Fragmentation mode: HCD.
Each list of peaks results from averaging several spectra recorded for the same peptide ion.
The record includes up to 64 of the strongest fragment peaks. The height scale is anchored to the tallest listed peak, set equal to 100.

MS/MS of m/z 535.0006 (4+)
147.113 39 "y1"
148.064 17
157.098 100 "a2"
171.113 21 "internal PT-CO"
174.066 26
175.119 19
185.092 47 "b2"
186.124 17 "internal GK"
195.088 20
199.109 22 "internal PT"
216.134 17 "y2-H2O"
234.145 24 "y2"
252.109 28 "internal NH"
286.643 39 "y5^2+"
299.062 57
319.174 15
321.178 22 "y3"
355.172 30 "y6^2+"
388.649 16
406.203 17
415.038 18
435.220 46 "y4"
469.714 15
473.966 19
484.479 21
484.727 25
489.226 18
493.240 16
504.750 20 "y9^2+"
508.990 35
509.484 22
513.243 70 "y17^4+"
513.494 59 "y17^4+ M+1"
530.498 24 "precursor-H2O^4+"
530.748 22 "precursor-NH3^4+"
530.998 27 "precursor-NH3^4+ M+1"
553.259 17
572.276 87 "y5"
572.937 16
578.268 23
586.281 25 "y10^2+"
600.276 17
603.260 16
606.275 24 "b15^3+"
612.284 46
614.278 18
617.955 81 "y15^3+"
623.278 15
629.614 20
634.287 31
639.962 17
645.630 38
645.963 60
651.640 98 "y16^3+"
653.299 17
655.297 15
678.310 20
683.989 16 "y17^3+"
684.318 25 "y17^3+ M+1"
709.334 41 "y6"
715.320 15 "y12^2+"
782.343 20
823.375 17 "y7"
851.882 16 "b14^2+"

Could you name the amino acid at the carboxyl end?
K (lysine).

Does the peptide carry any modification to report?
No.

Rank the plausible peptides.
SPTHREEEYGKNHHNSSK
Reliability: 99%